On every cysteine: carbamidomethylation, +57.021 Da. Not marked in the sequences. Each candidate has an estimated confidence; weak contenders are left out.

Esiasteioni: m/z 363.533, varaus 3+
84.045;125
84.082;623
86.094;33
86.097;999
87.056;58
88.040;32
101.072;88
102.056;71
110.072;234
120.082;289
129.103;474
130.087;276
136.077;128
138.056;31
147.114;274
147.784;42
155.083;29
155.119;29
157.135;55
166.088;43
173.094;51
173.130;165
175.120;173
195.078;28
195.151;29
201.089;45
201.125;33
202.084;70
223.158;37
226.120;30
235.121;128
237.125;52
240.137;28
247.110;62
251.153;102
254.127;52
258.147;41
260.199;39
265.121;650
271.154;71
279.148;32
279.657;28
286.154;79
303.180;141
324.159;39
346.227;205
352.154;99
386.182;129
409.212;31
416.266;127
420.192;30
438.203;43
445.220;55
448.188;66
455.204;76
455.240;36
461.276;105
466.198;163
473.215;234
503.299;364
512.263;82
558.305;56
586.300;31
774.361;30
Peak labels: {"y1+": 175.120, "y2+": 303.180, "y3+": 416.266, "y4+": 503.299, "b2+": 271.154, "b3+": 386.182, "b4+": 473.215, "b5+": 586.300, "y2-NH3+": 286.154, "b2-NH3+": 254.127, "b4-H2O+": 455.204, "a1+": 87.056, "a4+": 445.220, "a5+": 558.305, "imm(Q-NH3)": 84.045, "imm(L/I)": 86.097, "imm(Q)": 101.072}
Match: NRN(deam)SISLQR
Probability correct: 0.98
Other candidates: none
Matched intensity: 35%; Neutral mass: 1087.577 Da

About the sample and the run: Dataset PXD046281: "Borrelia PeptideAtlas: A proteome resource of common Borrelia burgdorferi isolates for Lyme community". This one is from Borreliella burgdorferi. Recorded for this sample: run type: fraction series; strain: B31-5A4; extract: total proteome, high pH reversed-phase fractionation; fraction: fraction 12.